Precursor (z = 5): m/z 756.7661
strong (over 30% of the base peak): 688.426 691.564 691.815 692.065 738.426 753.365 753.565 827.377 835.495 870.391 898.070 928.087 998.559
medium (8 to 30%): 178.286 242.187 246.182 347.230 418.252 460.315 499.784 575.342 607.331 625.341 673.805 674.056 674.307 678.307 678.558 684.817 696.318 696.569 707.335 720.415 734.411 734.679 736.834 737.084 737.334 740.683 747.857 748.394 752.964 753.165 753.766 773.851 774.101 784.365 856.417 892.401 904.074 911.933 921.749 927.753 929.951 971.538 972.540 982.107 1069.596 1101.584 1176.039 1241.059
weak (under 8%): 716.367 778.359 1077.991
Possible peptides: {"KINTDC[Carbamidomethyl]DKTDGFVITHGTDTMEETAYFLDLTVK at M+1": 0.90}
Mods: carbamidomethylation on C6
Formula: C164H256N40O58S2
Observed mass: 3778.794 Da (M+1 peak)
Order taken from the database: K1-I2, N3-V13, I14-T20, V32-K33
Peak identities: 246.182 = y2, 347.230 = y3, 460.315 = y4, 575.342 = y5, 688.426 = y6, 835.495 = y7, 418.252 = y7++, 998.559 = y8, 499.784 = y8++, 1069.596 = y9, 242.187 = b2, 747.857 = b13++, 740.683 = b20+++, 1176.039 = b21++, 784.365 = b21+++, 827.377 = b22+++, 870.391 = b23+++, 904.074 = b24+++, 927.753 = b25+++, 982.107 = b26+++, 929.951 = y16-H2O++, 752.964 = parent-H2O^5, 753.165 = parent-NH3^5, 753.365 = parent-NH3^5 isotope, 753.565 = parent-NH3^5 2nd isotope, 753.766 = parent-NH3^5 3rd isotope, 928.087 = b25+++ isotope

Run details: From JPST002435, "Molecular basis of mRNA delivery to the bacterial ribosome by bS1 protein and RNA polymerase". This one is from Escherichia coli. The sample: fraction: peptide SEC fraction 5. Enzyme used for proteolysis: trypsin. Instrument and fragmentation method: Orbitrap Fusion Lumos, HCD.